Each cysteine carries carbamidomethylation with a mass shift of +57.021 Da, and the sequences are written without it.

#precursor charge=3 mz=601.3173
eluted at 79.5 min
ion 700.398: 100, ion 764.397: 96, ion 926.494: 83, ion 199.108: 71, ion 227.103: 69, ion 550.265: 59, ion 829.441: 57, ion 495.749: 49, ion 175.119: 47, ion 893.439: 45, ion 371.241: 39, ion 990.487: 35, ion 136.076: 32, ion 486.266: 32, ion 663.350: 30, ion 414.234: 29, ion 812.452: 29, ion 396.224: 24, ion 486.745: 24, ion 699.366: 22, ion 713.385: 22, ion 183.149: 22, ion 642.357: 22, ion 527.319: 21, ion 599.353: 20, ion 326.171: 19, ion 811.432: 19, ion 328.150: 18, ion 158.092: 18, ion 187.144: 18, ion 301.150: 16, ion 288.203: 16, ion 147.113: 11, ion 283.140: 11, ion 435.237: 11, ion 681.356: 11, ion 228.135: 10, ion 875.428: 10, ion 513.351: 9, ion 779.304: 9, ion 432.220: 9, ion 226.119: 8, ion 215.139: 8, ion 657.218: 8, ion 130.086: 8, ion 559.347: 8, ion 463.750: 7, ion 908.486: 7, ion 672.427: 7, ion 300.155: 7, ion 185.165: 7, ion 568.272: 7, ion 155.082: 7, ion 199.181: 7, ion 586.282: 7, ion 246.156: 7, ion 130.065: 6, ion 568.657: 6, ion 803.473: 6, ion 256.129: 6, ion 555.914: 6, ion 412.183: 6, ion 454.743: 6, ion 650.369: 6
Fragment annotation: 175.119 -> y1 +R; 288.203 -> y2 +L; 435.237 -> y3 +M[Oxidation]; 550.265 -> y4 +D; 663.350 -> y5 +L; 764.397 -> y6 +T; 893.439 -> y7 +E; 990.487 -> y8 +P; 495.749 -> y8++; 301.150 -> b3 +GDK; 414.234 -> b4 +L; 527.319 -> b5 +I; 713.385 -> b7 +EG; 812.452 -> b8 +V; 158.092 -> y1-NH3; 371.241 -> y3-CH4SO; 486.266 -> y4-CH4SO; 599.353 -> y5-CH4SO; 700.398 -> y6-CH4SO; 829.441 -> y7-CH4SO; 875.428 -> y7-H2O; 926.494 -> y8-CH4SO; 463.750 -> y8-CH4SO++; 486.745 -> y8-H2O++; 283.140 -> b3-H2O; 396.224 -> b4-H2O; 199.108 -> b4-NH3++; 187.144 -> int. TL-CO; 215.139 -> int. TL; 227.103 -> int. PE; 300.155 -> int. IEG; 326.171 -> int. VPE; 328.150 -> int. PET
Best candidate: GDKLIEGVPETLDM[Oxidation]LR
Match confidence: 0.99
PTMs: oxidation on M14; Molecular formula: C77H132N20O27S; Mass error: +0.5 ppm; Intensity explained: 79%; Cleavages seen: 12 of 15

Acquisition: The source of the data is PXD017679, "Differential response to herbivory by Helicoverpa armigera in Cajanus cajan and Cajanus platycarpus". Sample: Cajanus cajan. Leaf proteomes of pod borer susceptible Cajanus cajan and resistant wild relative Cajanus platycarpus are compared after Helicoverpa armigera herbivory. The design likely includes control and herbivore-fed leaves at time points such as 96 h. Sample conditions: material: leaf. Proteolysis was carried out with trypsin. These spectra were measured on Q Exactive HF.